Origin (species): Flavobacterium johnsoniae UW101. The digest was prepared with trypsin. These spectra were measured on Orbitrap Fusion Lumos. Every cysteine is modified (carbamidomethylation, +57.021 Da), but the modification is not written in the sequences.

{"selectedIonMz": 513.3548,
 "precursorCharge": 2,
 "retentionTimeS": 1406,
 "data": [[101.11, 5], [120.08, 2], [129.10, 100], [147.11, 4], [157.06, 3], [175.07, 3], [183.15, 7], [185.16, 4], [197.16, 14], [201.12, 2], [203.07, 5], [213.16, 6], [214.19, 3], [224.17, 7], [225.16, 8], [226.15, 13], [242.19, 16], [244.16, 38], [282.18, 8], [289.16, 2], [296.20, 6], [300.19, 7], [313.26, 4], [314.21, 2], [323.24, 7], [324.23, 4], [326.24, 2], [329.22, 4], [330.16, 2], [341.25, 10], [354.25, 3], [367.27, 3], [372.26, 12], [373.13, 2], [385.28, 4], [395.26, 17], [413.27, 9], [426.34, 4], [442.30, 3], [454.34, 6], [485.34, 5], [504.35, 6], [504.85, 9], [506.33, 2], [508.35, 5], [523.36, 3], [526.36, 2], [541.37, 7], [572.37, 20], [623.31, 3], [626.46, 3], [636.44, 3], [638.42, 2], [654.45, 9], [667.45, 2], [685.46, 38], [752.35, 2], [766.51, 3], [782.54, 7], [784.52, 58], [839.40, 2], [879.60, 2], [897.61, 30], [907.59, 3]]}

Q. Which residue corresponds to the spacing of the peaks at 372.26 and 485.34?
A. They sit 113.08 apart, and that matches leucine or isoleucine (L/I) (residue mass 113.08).

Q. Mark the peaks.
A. 147.11 [y1], 244.16 [y2], 372.26 [y3], 485.34 [y4], 572.37 [y5], 685.46 [y6], 784.52 [y7], 897.61 [y8], 242.19 [b2], 341.25 [b3], 454.34 [b4], 541.37 [b5], 654.45 [b6], 782.54 [b7], 879.60 [b8], 129.10 [y1-H2O], 226.15 [y2-H2O], 354.25 [y3-H2O], 667.45 [y6-H2O], 766.51 [y7-H2O], 224.17 [b2-H2O], 225.16 [b2-NH3], 323.24 [b3-H2O], 324.23 [b3-NH3], 523.36 [b5-H2O], 636.44 [b6-H2O], 101.11 [a1], 214.19 [a2], 313.26 [a3], 426.34 [a4], 626.46 [a6], 504.35 [precursor-H2O^2], 504.85 [precursor-NH3^2], 185.16 [internal-LV-CO], 201.12 [internal-LS], 213.16 [internal-LV], 282.18 [internal-VLS-H2O], 296.20 [internal-LSI-H2O], 300.19 [internal-VLS], 314.21 [internal-LSI], 326.24 [internal-LVL], 329.22 [internal-SIK], 413.27 [internal-LVLS], 442.30 [internal-LSIK]

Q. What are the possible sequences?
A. KLVLSIKPK
Estimated probability: 0.99

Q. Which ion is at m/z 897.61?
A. The peak at m/z 897.61 comes from y8, that is, the last 8 residues (LVLSIKPK), charge 1+.

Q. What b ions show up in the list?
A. b2, b3, b4, b5, b6, b7 and b8.

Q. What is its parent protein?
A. Ribonuclease, Rne/Rng family (Fjoh_1532, A5FJP9), residues 204 to 212.

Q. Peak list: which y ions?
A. y1, y2, y3, y4, y5, y6, y7 and y8.